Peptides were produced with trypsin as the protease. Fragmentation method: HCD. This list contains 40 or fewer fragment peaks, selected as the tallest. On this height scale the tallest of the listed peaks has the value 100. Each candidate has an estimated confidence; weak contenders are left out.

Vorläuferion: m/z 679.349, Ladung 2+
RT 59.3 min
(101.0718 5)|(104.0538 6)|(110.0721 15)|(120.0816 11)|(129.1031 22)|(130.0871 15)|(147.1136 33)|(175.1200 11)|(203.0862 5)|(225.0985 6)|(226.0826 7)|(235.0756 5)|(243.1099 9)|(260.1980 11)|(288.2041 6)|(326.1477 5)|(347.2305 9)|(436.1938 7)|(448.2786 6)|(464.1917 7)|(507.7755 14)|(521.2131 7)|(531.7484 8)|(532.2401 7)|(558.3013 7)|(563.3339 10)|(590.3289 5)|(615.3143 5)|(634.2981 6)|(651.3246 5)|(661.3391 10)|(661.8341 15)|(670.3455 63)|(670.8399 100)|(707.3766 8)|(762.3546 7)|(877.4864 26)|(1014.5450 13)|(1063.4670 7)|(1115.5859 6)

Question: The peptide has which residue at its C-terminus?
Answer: Lysine, K.

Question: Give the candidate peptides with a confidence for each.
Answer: {"QNTHGIQMTSIK": "fairly high, 90%"}

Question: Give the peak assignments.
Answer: 101.0718 a1+; 104.0538 imm(M); 110.0721 imm(H); 129.1031 y1-H2O+; 130.0871 y1-NH3+; 147.1136 y1+; 225.0985 b2-H2O+; 226.0826 b2-NH3+; 243.1099 b2+; 260.1980 y2+; 326.1477 b3-H2O+; 347.2305 y3+; 448.2786 y4+; 464.1917 b4-NH3+; 507.7755 y9++; 521.2131 b5-NH3+; 558.3013 y10++; 634.2981 b6-NH3+; 651.3246 b6+; 670.3455 precursor-H2O++; 670.8399 precursor-NH3++; 707.3766 y6+; 762.3546 b7-NH3+; 877.4864 y8+; 1014.5450 y9+; 1115.5859 y10+

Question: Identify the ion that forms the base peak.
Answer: Assignment for m/z 670.8399: precursor-NH3++, i.e. the whole peptide after loss of ammonia.